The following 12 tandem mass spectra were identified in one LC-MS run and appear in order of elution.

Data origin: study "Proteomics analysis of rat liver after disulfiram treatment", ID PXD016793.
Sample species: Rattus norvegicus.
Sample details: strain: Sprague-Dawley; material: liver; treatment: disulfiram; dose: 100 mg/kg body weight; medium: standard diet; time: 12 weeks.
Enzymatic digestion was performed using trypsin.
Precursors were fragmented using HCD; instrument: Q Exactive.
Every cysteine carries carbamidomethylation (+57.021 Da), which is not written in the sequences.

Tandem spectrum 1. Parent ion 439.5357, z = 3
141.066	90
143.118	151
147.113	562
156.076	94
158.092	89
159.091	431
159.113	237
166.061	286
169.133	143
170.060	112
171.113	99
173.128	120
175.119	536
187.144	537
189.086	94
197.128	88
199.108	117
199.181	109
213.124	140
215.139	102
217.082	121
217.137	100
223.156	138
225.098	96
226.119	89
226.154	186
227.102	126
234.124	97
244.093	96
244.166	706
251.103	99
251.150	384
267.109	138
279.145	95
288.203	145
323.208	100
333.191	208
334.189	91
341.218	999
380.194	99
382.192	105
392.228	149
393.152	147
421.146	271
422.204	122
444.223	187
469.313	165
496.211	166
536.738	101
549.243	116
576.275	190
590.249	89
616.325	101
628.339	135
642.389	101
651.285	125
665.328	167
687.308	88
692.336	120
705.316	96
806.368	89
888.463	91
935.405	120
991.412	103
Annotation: y1 +K = 147.113, y2 +W = 333.191, y4 +DQ = 576.275, y5 +E = 705.316, y6 +T = 806.368, y7 +E = 935.405, y8++ +H = 536.738, b3 +MLH = 382.192, y3-NH3 = 444.223, y5-H2O = 687.308, a2 = 217.137, imm W = 159.091
Top candidate: MLHETEDQWK [0.99]
PTMs: none
Calculated mass: 1315.5867 Da
Intensity explained: 20%
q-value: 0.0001
Source protein: CD48 antigen (Cd48, P10252)
Order not shown by the fragments: M1-L2, D7-Q8

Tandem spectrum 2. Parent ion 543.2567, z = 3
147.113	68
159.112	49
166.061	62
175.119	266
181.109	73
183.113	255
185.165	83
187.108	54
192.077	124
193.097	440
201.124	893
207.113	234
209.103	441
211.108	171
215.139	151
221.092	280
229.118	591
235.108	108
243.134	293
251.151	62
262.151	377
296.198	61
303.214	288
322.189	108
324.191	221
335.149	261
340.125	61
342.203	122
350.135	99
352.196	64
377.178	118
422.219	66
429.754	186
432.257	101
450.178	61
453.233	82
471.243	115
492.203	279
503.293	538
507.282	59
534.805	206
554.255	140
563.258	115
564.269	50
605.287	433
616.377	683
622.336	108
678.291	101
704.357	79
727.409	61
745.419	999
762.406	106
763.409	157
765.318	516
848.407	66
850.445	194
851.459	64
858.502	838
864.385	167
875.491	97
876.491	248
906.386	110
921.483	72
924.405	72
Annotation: y1 +R = 175.119, y2 +S = 262.151, y3 +D = 377.178, y4 +D = 492.203, y5 +I = 605.287, y6 +V = 704.357, y8 +GS = 848.407, b2 +TL = 215.139, b3 +H = 352.196, b5 +SD = 554.255, b9 = 924.405, b9-H2O = 906.386
Top candidate: TLHSDPEGSVIDDSR [0.99]
PTMs: none
Calculated mass: 1626.7485 Da
Intensity explained: 16%
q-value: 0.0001
Source protein: AH receptor-interacting protein (Aip, Q5FWY5)
Order not shown by the fragments: T1-L2, S4-D5, P6-E7, G8-S9
Probable second peptide in the scan: GYVSDIDCR (2+, m/z 542.74): b2 = 221.092, y2 = 335.149, y3 = 450.178, y4 = 563.258, y5 = 678.291, y6 = 765.318, y7 = 864.385

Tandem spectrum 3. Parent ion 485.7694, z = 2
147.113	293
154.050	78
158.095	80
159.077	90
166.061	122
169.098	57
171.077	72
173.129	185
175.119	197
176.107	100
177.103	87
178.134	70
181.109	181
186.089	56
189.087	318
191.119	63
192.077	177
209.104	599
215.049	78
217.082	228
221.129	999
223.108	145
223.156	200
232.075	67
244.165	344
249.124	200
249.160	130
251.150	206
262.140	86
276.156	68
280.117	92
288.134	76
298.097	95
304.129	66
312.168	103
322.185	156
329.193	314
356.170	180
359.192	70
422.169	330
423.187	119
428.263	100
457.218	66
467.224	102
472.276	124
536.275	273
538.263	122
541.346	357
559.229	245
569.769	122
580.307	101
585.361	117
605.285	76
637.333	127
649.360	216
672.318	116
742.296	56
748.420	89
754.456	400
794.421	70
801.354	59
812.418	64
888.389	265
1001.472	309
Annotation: y1 +R = 175.119, y3 +PG = 329.193, y4 +V = 428.263, y5 +L = 541.346, y8 +GGV = 754.456, b2 +SE = 217.082, y3-NH3 = 312.168, a2 = 189.087
Top candidate: SEGGVLVPGR [0.99]
PTMs: none
Calculated mass: 969.5243 Da
Intensity explained: 19%
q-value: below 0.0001
Source protein: 60 kDa lysophospholipase (Aspg, O88202)
Order not shown by the fragments: S1-E2, G3-V5, P8-G9

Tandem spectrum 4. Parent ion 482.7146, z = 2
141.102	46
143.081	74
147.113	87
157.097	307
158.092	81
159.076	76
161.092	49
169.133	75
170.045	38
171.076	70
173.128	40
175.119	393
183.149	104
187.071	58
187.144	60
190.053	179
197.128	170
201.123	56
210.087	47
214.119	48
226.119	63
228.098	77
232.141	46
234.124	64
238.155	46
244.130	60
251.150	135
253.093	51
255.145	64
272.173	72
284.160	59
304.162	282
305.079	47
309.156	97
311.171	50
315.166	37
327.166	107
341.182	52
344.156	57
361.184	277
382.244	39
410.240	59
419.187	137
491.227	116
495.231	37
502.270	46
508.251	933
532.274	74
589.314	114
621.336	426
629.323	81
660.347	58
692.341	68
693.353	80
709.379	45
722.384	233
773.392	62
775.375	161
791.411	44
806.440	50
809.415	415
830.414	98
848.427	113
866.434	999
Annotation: y1 +R = 175.119, y2 +P = 272.173, y5 +SMV = 589.314, y6 +A = 660.347, y7 +D = 775.375, b1 +[Acetyl]-M[Oxidation] = 190.053, b2 +D = 305.079, y1-NH3 = 158.092, y2-NH3 = 255.145
Top candidate: [Acetyl]-M[Oxidation]DASMVPR [0.90]
PTMs: acetylation on the N-terminus and oxidation on M1
Calculated mass: 963.4154 Da
Intensity explained: 14%
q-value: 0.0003
Order not shown by the fragments: S4-V6

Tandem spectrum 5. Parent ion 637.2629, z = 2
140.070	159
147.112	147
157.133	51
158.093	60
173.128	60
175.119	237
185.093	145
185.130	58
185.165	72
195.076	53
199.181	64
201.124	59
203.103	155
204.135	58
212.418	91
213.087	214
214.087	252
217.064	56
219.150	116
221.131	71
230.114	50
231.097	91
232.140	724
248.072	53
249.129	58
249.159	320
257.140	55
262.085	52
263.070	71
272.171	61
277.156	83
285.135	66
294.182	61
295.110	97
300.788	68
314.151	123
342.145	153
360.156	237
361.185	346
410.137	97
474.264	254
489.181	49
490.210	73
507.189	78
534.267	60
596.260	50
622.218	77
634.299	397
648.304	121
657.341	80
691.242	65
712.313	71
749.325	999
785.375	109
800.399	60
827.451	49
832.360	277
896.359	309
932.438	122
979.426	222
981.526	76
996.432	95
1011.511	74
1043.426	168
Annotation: y1 +R = 175.119, y2 +G = 232.140, y3 +E = 361.185, y4 +L = 474.264, y5 +C = 634.299, y6 +D = 749.325, y7 +M[Oxidation] = 896.359, y8 +F = 1043.426, b2 +ET = 231.097, y1-NH3 = 158.093, y7-CH4SO = 832.360, y8-CH4SO = 979.426, b2-H2O = 213.087, b3-H2O = 360.156, b4-H2O = 507.189, b5-H2O = 622.218, a2 = 203.103, internal M[Oxidation]D = 263.070, internal FM[Oxidation] = 295.110, internal FM[Oxidation]D = 410.137
Top candidate: ETFM[Oxidation]DCLEGR [0.99]
PTMs: oxidation on M4
Calculated mass: 1272.5115 Da
Intensity explained: 57%
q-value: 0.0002
Source protein: Prothrombin (F2, P18292)
Order not shown by the fragments: E1-T2

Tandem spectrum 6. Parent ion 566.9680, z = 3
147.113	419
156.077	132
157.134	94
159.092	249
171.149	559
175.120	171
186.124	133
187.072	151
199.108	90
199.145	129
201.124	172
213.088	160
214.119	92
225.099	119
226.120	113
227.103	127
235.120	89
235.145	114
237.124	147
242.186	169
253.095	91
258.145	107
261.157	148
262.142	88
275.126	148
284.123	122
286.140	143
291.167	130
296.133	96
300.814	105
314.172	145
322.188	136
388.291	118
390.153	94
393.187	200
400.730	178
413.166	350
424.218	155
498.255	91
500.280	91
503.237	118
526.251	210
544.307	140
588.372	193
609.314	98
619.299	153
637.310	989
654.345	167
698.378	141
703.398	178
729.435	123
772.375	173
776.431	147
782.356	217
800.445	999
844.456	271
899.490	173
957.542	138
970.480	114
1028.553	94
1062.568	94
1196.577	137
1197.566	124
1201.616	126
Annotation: y1 +K = 147.113, y3 +LK = 388.291, y5 +AE = 588.372, y6 +D = 703.398, y7 +P = 800.445, y7++ = 400.730, y9 +YV = 1062.568, b3 +HTG = 296.133, b4 +P = 393.187, b6 +PF = 637.310, b6-H2O = 619.299, b7-H2O = 782.356, a6 = 609.314, internal PDA = 284.123, internal AEL = 314.172, internal PDAE = 413.166, internal PDAEL = 526.251, internal PDAELK = 654.345
Top candidate: HTGPPFYVPDAELKK [0.99]
PTMs: none
Calculated mass: 1697.8777 Da
Intensity explained: 43%
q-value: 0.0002
Order not shown by the fragments: H1-G3, P5-F6, Y7-V8, A11-E12, L13-K14
Probable second peptide in the scan: LDHHPEWFNVYNK (3+, m/z 566.94): y2 = 261.157, y3 = 424.218, b4 = 503.237, y7 = 970.480, y9 = 1196.577

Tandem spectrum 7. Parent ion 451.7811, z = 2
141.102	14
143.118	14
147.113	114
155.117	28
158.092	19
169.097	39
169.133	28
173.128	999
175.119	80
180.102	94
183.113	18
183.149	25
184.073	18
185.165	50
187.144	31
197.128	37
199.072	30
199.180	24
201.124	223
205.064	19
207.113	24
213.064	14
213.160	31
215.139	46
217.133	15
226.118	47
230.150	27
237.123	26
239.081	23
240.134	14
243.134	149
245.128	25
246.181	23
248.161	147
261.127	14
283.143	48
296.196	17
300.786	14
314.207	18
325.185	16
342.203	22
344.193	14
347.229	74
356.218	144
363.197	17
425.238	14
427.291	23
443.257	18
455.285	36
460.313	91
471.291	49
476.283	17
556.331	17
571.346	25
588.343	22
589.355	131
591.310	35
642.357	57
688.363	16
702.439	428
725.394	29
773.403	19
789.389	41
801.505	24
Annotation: y1 +K = 147.113, y2 +T = 248.161, y3 +V = 347.229, y4 +L = 460.313, y5 +E = 589.355, y6 +L = 702.439, y7 +V = 801.505, b2 +TV = 201.124, b3 +L = 314.207, b5 +EL = 556.331, y2-H2O = 230.150, y5-H2O = 571.346, b2-H2O = 183.113, b3-H2O = 296.196, b4-H2O = 425.238, a2 = 173.128, internal VL-CO = 185.165, internal VL = 213.160, internal LE-CO = 215.139, internal LE = 243.134, internal VLE = 342.203, internal LEL = 356.218, internal VLEL = 455.285
Top candidate: TVLELVTK [0.99]
PTMs: none
Calculated mass: 901.5484 Da
Intensity explained: 71%
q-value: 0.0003
Order not shown by the fragments: none

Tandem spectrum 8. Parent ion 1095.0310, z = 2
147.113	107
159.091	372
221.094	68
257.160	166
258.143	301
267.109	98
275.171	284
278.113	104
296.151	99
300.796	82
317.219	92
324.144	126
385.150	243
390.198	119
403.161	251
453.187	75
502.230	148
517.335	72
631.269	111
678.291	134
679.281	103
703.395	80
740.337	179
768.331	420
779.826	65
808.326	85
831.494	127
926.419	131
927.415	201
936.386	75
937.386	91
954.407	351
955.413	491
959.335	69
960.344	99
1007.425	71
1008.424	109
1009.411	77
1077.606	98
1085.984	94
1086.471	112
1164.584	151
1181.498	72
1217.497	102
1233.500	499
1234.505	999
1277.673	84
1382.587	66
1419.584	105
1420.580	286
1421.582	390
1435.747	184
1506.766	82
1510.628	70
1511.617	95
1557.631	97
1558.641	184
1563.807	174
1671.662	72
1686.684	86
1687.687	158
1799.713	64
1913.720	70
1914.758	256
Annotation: y1 +K = 147.113, y3 +GI = 317.219, y5 +SL = 517.335, y7 +GE = 703.395, y8 +K = 831.494, y11 +SMD = 1164.584, y12 +L = 1277.673, y14 +GT = 1435.747, y16 +GA = 1563.807, b2 +GY = 221.094, b3 +G = 278.113
Top candidate: GYGYGQGAGTLSMDKGESLGIK [0.90]
PTMs: none
Calculated mass: 2188.0470 Da
Intensity explained: 12%
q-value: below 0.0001
Source protein: Cysteine and glycine-rich protein 1 (Csrp1, P47875)
Order not shown by the fragments: G1-Y2, Y4-Q6, G7-A8, G9-T10, S12-D14, G16-E17, S18-L19, G20-I21
Probable second peptide in the scan: DTWVEHWPEAEECQDQK (2+, m/z 1093.96): y2 = 275.171, y3 = 390.198, b3 = 403.161, b4 = 502.230, b5 = 631.269, y5 = 678.291, b6 = 768.331, b7 = 954.407, y10 = 1233.500, y11 = 1419.584

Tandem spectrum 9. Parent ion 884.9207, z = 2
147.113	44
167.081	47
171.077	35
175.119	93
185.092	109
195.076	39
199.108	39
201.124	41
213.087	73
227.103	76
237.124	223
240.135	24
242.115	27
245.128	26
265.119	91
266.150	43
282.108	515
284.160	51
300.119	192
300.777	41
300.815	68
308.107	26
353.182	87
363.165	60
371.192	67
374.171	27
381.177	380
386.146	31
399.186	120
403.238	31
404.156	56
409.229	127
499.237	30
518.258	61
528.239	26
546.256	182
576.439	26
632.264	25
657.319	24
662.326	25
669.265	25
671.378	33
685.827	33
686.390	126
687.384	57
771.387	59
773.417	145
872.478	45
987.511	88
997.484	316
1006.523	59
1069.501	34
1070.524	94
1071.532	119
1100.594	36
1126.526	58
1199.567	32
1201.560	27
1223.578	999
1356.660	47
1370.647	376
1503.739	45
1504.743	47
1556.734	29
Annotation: y1 +R = 175.119, y3 +PH = 409.229, y6 +SFQ = 771.387, y8 +PE = 997.484, y9 +E = 1126.526, y10 +P = 1223.578, y11 +F = 1370.647, y11++ = 685.827, y13 +SV = 1556.734, b2 +DP = 213.087, b3 +S = 300.119, b4 +V = 399.186, b5 +F = 546.256, b2-H2O = 195.076, b3-H2O = 282.108, b4-H2O = 381.177, b5-H2O = 528.239, a2 = 185.092, a4 = 371.192, a5 = 518.258, internal PE-CO = 199.108, internal PE = 227.103, internal FP = 245.128, internal PSV-H2O = 266.150, internal PSV = 284.160, internal SFQ = 363.165, internal FPE = 374.171, internal PSVFPE = 657.319
Top candidate: DPSVFPEPESFQPHR [0.99]
PTMs: none
Calculated mass: 1767.8216 Da
Intensity explained: 67%
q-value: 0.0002
Order not shown by the fragments: D1-P2, P8-E9, S10-Q12, P13-H14

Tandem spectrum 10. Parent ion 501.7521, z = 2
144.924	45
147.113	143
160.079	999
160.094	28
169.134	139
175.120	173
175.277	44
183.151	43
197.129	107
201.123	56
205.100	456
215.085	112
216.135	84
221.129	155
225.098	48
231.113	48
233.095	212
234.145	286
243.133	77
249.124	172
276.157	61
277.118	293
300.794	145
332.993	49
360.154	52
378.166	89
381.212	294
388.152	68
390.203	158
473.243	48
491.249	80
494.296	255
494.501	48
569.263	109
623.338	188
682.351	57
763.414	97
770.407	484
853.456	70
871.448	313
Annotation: y1 +K = 147.113, y2 +S = 234.145, y3 +F = 381.212, y4 +L = 494.296, y5 +E = 623.338, y6 +F = 770.407, y7 +T = 871.448, b2 +MT = 233.095, y2-H2O = 216.135, b2-H2O = 215.085, a2 = 205.100, internal TF-CO = 221.129, internal TF-H2O = 231.113, internal EL = 243.133, internal TF = 249.124, internal FE = 277.118, internal TFE-H2O = 360.154, internal TFE = 378.166, internal FEL = 390.203, internal TFEL = 491.249
Top candidate: MTFELFSK [0.99]
PTMs: none
Calculated mass: 1001.4892 Da
Intensity explained: 62%
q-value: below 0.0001
Source protein: Glutathione S-transferase omega-1 (Gsto1, Q9Z339)
Order not shown by the fragments: none

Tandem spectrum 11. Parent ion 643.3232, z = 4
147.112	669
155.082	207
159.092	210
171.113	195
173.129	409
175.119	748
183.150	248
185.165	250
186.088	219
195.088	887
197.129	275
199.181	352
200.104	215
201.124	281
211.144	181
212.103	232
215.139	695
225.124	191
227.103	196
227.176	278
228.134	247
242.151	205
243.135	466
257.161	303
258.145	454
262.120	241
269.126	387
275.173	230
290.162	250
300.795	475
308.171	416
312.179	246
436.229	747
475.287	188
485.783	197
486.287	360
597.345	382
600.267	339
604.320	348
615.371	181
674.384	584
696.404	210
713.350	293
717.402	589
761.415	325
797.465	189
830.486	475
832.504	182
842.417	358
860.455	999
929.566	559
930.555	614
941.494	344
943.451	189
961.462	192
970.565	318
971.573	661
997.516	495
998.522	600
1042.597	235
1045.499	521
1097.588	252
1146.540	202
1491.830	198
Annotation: y1 +R = 175.119, y2 +H = 312.179, y4 +CQ = 600.267, y5 +L = 713.350, y8 +GQF = 1045.499, y9 +T = 1146.540, b3 +AGA = 200.104, b9 = 842.417, b10 +V = 941.494
Top candidate: AGAPNGLFNVVQGGAATGQFLCQHR [0.90]
PTMs: only the fixed ones
Calculated mass: 2569.2608 Da
Intensity explained: 14%
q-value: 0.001
Source protein: 4-trimethylaminobutyraldehyde dehydrogenase (Aldh9a1, Q9JLJ3)
Order not shown by the fragments: A1-A3, P4-N9, V11-A16, G18-F20, C22-Q23
Probable second peptide in the scan: HGLQPALLVHWAQSLQK (3+, m/z 642.70): y1 = 147.112, b2 = 195.088, y2 = 275.173, b3 = 308.171, b4 = 436.229, y4 = 475.287, b6 = 604.320, y6 = 674.384, b7 = 717.402, b8 = 830.486, y8 = 997.516

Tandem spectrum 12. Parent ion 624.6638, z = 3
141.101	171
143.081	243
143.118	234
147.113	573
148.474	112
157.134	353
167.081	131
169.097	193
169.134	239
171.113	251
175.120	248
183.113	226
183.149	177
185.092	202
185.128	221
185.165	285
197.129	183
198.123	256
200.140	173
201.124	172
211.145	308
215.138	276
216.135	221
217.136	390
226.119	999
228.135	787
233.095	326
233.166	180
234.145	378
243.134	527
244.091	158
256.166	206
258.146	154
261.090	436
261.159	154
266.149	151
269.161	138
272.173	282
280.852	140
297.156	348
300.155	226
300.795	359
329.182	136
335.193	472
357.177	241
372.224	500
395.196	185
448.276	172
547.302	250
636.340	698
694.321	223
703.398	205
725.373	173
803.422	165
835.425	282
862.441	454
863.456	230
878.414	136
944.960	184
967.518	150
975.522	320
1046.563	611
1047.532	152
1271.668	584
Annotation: y1 +K = 147.113, y2 +S = 234.145, y3 +T = 335.193, y4 +L = 448.276, y7 +HNY = 862.441, y8 +L = 975.522, y9 +A = 1046.563, y11 +PQ = 1271.668, y11++ = 636.340, b3 +GGL = 228.135, b4 +E = 357.177, y2-H2O = 216.135, a3 = 200.140, a4 = 329.182, internal PQA = 297.156, internal GLE = 300.155, internal PQALH = 547.302
Top candidate: GGLEMLPQALHNYLTSK [0.99]
PTMs: none
Calculated mass: 1870.9611 Da
Intensity explained: 36%
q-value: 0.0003
Source protein: Amine oxidase (Ppox, D3ZVN7)
Order not shown by the fragments: G1-L3, M5-L6, P7-Q8, H11-Y13